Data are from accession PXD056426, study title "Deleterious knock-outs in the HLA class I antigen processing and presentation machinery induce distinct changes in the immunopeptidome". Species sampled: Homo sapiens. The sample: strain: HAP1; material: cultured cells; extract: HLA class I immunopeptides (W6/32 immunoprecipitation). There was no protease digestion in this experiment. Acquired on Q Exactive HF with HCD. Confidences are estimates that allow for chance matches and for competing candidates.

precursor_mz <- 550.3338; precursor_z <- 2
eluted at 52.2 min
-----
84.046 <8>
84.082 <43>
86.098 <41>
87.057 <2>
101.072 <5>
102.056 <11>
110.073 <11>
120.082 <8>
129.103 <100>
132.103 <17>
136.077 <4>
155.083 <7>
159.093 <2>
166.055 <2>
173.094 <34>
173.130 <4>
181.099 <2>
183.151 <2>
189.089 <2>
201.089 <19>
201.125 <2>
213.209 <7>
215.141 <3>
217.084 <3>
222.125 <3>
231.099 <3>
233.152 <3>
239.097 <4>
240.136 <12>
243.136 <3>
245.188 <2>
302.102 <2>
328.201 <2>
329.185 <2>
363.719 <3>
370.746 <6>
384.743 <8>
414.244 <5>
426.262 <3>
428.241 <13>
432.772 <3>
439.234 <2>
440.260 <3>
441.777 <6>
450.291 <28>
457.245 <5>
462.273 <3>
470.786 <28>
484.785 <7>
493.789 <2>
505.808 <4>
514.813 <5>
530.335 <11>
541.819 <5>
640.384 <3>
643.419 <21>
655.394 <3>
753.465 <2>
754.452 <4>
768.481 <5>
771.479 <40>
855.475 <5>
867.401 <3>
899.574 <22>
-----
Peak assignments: imm(E-H2O) (84.046), imm(K-NH3) (84.082), imm(L/I) (86.098), imm(Q) (101.072), imm(E) (102.056), y1+ (132.103), a2+ (173.094), b2+ (201.089), int. EI-CO (215.141), int. EI (243.136), y2+ (245.188), b3+ (329.185), b6++ (363.719), b7++ (428.241), b4-H2O+ (439.234), y7-NH3++ (441.777), y7++ (450.291), b4+ (457.245), b8++ (484.785), y8-H2O++ (505.808), y8++ (514.813), y4+ (530.335), p-NH3++ (541.819), y5+ (643.419), y6-H2O+ (753.465), y6-NH3+ (754.452), y6+ (771.479), b7+ (855.475), y7+ (899.574)
Sequences that fit:
- AEKQLREIL (prob. 0.99)
Molecular formula: C48H86N14O15
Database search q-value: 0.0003
Source protein: Kinetochore protein Spc24 (SPC24, Q8NBT2)
Species: Homo sapiens